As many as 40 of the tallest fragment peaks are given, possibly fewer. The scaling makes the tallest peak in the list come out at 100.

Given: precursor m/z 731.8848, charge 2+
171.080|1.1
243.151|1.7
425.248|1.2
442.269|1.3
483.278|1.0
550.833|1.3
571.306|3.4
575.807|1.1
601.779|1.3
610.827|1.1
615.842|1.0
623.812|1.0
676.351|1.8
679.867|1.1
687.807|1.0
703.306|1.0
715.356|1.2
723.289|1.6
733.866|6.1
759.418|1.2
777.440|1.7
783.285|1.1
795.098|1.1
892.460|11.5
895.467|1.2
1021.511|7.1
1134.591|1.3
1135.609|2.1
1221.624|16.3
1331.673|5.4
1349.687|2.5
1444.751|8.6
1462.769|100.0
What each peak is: y6 777.440, y7 +D 892.460, y8 +E 1021.511, y9 +L 1134.591, y10 +S 1221.624, y11 +Q 1349.687, b4 442.269, b5 +E 571.306, y6-18 759.418, y11-18 1331.673, precursor 1462.769
Proposed sequence: IQSLEDESK(+86.04)SLK (low); IQSLEDESKSLK(+86.04) (very low)
Protein match: Melanoma inhibitory activity protein 2 (Mia2, Q91ZV0)
Location: 770-781

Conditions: Origin (species): Mus musculus. Experimental condition: material: kidney. Peptides were produced with trypsin as the protease. These spectra were measured on timsTOF Pro. The peak lists were processed by MaxQuant, which moves fragments of known charge to their 1+ m/z.